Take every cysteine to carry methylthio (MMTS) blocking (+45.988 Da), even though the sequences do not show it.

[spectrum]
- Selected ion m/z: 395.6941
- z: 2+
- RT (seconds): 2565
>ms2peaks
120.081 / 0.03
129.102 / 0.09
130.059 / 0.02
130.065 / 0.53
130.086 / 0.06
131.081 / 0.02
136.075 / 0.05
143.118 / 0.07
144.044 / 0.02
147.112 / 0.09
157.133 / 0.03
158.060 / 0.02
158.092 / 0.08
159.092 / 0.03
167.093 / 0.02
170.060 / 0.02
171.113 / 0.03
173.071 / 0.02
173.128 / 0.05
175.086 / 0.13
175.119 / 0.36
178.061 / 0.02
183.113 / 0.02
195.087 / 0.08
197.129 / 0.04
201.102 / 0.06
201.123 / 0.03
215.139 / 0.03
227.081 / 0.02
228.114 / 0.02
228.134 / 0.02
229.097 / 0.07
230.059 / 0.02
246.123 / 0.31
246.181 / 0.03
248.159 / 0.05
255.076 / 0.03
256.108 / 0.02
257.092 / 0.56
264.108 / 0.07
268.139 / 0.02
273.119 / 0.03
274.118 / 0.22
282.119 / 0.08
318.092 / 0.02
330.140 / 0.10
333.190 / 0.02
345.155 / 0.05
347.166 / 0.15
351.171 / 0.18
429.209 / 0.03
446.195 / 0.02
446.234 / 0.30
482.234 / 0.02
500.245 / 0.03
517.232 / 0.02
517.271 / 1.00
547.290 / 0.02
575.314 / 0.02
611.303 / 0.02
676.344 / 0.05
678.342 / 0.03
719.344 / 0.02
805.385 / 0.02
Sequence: AW[Oxidation]AVGDR
How sure: 0.90
PTMs: oxidation on W2; Calculated mass: 789.3770 Da; Precursor error: -4.2 ppm; Cleavages seen: 5 of 6; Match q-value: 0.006; Observed mass: 789.374 Da
Matched peaks: 143.118 (internal AV-28); 158.092 (y1-17); 159.092 (immonium W); 171.113 (internal AV); 175.119 (y1); 228.134 (internal AVG); 246.123 (a2); 256.108 (b2-18); 273.119 (y2-17); 274.118 (b2); 330.140 (y3-17); 345.155 (b3); 347.166 (y3); 351.171 (y6-18^2); 429.209 (y4-17); 446.234 (y4); 500.245 (y5-17); 517.271 (y5); 719.344 (y6)

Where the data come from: The sample was sourced from Marchantia polymorpha. Proteins were cut into peptides with trypsin. Mass spectrometer: Orbitrap Exploris 480. Fragmentation method: HCD.